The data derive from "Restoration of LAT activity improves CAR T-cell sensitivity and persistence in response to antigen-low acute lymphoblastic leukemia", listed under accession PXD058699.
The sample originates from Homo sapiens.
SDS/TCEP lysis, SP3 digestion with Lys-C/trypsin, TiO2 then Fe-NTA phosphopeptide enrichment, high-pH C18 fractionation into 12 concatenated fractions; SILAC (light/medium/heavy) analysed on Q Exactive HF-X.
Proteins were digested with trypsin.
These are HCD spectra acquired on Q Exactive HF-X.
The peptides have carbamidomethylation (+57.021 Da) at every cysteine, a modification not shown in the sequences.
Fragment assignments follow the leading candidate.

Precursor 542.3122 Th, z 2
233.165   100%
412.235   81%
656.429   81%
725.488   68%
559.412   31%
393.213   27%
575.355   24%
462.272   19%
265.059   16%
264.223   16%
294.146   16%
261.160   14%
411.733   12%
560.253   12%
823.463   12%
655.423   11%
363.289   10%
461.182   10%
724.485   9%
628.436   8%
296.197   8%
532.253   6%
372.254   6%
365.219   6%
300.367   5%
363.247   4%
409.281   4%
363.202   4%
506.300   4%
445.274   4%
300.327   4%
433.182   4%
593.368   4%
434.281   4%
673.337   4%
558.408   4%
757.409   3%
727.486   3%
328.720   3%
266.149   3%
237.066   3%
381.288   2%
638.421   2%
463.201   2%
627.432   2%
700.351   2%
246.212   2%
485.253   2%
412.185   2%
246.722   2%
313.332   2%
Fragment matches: y2 264.223, y3 363.289, y5 559.412, y7 823.463, y7++ 412.235, b2 261.160, y2-H2O 246.212, y6-H3PO4 628.436, y7-H3PO4 725.488, y7-H3PO4++ 363.247, a2 233.165, int. PS[Phospho]-CO 237.066, int. PS[Phospho] 265.059, int. PVV 296.197, int. PVVI 409.281, int. PS[Phospho]PV 461.182, int. PS[Phospho]PVV 560.253, int. PS[Phospho]PVVI 673.337
Candidate peptides: {"FLPS[Phospho]PVVIK[Label:2H(4)]": 0.99}
PTMs: phosphorylation on S4 and a SILAC label on K9
Molecular formula: C50H79[2H]4N10O14P
Precursor mass error: +1.8 ppm
Share of listed intensity explained: 59%
Bond coverage: 4 of 8
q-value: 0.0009
Organism: Homo sapiens
Observed mass: 1082.610 Da